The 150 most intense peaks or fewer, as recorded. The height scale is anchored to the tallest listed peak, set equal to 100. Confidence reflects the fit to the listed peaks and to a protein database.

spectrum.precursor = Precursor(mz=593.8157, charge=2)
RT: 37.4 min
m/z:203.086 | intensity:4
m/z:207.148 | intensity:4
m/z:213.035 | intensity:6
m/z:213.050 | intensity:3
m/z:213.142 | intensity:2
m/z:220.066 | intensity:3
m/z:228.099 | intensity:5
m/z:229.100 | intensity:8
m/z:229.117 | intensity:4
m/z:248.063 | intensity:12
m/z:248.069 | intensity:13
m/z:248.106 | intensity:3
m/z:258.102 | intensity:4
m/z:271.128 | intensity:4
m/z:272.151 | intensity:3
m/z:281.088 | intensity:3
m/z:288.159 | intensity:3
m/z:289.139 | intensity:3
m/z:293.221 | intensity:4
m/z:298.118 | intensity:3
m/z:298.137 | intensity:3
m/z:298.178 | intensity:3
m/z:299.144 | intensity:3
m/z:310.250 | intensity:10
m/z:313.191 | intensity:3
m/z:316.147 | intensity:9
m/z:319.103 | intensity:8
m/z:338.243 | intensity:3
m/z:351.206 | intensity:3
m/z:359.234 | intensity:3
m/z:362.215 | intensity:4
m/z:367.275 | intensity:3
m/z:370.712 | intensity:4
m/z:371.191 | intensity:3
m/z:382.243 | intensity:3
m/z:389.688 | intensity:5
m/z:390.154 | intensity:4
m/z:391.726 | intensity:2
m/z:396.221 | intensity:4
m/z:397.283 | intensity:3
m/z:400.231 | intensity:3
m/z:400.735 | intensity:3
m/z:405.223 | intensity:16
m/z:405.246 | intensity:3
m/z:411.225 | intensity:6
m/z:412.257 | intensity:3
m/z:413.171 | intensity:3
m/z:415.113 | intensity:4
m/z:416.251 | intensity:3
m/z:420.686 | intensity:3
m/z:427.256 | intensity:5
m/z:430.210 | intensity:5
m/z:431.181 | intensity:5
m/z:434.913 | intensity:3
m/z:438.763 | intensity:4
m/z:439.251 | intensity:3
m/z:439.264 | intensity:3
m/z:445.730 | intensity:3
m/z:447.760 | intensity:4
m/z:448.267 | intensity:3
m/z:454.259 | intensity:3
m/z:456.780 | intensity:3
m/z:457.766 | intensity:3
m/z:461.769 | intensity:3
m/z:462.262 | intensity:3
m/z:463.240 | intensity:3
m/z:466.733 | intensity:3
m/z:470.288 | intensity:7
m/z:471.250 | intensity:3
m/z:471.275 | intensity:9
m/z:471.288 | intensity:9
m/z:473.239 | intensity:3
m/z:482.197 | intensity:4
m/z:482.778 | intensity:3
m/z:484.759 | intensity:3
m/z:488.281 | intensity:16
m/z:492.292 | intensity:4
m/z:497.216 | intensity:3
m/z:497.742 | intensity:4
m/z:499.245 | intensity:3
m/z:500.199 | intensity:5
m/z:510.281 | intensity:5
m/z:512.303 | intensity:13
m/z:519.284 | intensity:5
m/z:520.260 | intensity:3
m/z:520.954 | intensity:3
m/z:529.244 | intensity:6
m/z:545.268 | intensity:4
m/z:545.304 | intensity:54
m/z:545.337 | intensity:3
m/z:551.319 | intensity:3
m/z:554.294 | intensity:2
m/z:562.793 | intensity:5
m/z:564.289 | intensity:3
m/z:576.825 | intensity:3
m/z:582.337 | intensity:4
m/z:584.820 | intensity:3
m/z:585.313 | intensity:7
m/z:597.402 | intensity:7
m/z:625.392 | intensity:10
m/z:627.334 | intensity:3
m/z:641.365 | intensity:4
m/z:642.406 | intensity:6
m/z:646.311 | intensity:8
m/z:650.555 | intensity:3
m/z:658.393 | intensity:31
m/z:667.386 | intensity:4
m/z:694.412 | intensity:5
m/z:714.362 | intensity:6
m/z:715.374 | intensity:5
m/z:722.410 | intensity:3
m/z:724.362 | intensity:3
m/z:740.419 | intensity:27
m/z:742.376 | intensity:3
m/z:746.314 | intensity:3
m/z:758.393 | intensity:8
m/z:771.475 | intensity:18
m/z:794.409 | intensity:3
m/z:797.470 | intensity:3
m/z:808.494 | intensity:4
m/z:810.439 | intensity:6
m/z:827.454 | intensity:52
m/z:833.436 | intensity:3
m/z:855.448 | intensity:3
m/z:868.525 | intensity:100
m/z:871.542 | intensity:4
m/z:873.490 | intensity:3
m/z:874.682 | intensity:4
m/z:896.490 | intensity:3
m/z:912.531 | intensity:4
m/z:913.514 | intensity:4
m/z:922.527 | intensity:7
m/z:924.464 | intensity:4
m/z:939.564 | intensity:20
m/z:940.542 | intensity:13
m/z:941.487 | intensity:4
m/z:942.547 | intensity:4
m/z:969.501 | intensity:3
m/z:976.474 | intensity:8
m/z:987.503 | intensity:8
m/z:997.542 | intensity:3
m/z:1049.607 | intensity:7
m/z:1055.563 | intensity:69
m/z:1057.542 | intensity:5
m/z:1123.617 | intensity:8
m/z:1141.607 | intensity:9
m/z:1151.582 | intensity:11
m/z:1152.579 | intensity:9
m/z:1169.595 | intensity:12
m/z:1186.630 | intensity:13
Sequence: SC(+57.02)APLIGEAIR
Estimated probability: 99%
Monoisotopic mass: 1185.6176 Da; Precursor mass error: -0.6 ppm; Matched intensity: 30%; Protein: Ribose-phosphate pyrophosphokinase (prs, B8GZV1); Taxon: Caulobacter vibrioides; Observed mass: 1185.617 Da; Termini: one end was not made by the enzyme; Residues the ladder does not order: S1-C2, A9-R11
Explained peaks: y3 +AIR = 359.234 | y4 +E = 488.281 | y5 +G = 545.304 | y6 +I = 658.393 | y7 +L = 771.475 | y8 +P = 868.525 | y9 +A = 939.564 | y9(2+) = 470.288 | b2 +SC(+57.02) = 248.069 | b3 +A = 319.103 | b5 +PL = 529.244 | y4-17 = 471.250 | y6-17 = 641.365 | y9-17 = 922.527 | y9-17(2+) = 461.769 | parent-18(2+) = 584.820 | parent-17(2+) = 585.313 | parent = 1186.630 | IGEA internal = 371.191

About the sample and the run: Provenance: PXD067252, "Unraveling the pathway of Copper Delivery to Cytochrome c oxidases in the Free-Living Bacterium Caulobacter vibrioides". Biological source: Caulobacter vibrioides NA1000. Experimental condition: strain: NA1000; material: whole cells. The protease used was trypsin. Data were collected on timsTOF Pro.